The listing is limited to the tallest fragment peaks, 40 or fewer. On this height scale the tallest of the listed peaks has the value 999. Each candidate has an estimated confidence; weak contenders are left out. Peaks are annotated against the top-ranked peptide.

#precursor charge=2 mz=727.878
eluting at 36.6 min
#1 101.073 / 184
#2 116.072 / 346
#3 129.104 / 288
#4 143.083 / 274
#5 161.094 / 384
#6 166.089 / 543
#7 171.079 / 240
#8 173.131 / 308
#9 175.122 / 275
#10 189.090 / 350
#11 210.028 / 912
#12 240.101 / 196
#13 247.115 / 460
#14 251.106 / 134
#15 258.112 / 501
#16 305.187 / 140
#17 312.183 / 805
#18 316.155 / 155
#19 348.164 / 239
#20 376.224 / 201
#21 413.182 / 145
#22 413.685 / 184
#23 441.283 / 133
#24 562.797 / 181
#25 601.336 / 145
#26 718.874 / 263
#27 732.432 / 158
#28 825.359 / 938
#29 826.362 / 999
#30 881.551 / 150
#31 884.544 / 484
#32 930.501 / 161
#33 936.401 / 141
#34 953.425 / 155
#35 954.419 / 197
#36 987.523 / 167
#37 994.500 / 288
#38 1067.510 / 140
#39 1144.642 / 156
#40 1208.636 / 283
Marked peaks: 247.115 = b2, 994.500 = y10, 129.104 = y1-18, 1208.636 = y12, 718.874 = precursor-18^2, 348.164 = b3, 376.224 = y4, 930.501 = y10-64, 732.432 = y8, 1144.642 = y12-64, 305.187 = y3
Sequence: VM[Oxidation]TLDM[Oxidation]GTVVAGTK
Estimated confidence: 90%
Formula: C60H107N15O22S2 | Neutral mass: 1453.741 Da

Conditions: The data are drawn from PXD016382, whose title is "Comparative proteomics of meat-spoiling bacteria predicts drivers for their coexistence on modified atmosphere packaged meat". Sample details: material: bacterial cells; medium: meat simulation medium; time: exponential growth phase. The peptides come from proteins digested with trypsin. These are HCD spectra acquired on Q Exactive HF-X.